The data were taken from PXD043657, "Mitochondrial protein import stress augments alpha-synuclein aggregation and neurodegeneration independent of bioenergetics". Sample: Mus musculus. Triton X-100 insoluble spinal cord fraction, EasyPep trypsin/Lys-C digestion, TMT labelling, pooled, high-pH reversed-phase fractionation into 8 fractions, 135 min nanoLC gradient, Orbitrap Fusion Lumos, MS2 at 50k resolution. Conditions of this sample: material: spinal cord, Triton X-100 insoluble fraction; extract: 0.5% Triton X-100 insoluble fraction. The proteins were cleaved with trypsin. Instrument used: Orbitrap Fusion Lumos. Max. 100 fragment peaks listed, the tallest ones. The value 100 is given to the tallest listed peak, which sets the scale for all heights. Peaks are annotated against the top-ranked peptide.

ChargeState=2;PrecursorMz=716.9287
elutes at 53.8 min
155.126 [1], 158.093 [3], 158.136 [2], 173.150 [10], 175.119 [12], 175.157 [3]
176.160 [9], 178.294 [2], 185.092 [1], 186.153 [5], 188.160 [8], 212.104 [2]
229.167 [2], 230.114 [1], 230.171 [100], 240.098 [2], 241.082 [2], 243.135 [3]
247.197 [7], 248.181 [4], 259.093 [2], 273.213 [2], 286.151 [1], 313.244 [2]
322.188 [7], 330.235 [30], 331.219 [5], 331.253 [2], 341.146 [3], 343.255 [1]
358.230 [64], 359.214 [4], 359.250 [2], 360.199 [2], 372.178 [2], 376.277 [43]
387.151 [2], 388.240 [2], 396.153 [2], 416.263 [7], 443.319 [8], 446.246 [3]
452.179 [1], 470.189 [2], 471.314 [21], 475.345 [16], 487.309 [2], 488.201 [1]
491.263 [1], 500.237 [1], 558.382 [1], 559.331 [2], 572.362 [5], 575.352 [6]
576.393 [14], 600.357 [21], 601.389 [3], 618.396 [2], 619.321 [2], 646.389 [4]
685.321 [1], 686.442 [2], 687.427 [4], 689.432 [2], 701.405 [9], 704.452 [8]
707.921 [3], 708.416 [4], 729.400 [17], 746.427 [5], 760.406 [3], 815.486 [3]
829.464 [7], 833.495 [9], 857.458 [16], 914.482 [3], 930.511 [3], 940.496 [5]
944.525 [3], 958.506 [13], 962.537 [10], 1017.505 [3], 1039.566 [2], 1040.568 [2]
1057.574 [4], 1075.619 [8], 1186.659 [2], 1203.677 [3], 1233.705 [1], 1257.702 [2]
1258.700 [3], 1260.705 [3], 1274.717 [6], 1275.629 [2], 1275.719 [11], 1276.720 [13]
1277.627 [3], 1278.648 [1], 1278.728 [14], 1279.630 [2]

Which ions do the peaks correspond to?
376.277 is y1 +K[TMT6plex], 475.345 is y2 +V, 576.393 is y3 +T, 704.452 is y4 +Q, 833.495 is y5 +E, 962.537 is y6 +E, 1075.619 is y7 +I, 358.230 is b1 +[TMT6plex]-Q, 471.314 is b2 +I, 600.357 is b3 +E, 729.400 is b4 +E, 857.458 is b5 +Q, 958.506 is b6 +T, 1057.574 is b7 +V, 359.250 is y1-NH3, 558.382 is y3-H2O, 686.442 is y4-H2O, 687.427 is y4-NH3, 815.486 is y5-H2O, 944.525 is y6-H2O, 940.496 is b6-H2O, 1039.566 is b7-H2O, 330.235 is a1, 443.319 is a2, 572.362 is a3, 701.405 is a4, 829.464 is a5, 930.511 is a6, 707.921 is precursor-H2O(2+), 708.416 is precursor-NH3(2+), 212.104 is QT-H2O internal, 230.114 is QT internal, 241.082 is EE-H2O internal, 243.135 is IE internal, 259.093 is EE internal, 372.178 is IEE internal, 387.151 is EEQ internal, 488.201 is EEQT internal, 500.237 is IEEQ internal, 230.171 is tag ion, 1040.568 is b7-H2O M+1

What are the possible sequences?
[TMT6plex]-QIEEQTVK[TMT6plex]
Confidence: very strong

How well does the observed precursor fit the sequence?
theoretical_mz=716.9242; error=+6.2 ppm.

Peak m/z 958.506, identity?
You are looking at b6 at m/z 958.506, which corresponds to the first 6 residues (QIEEQT), charge 1+.

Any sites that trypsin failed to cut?
There are none.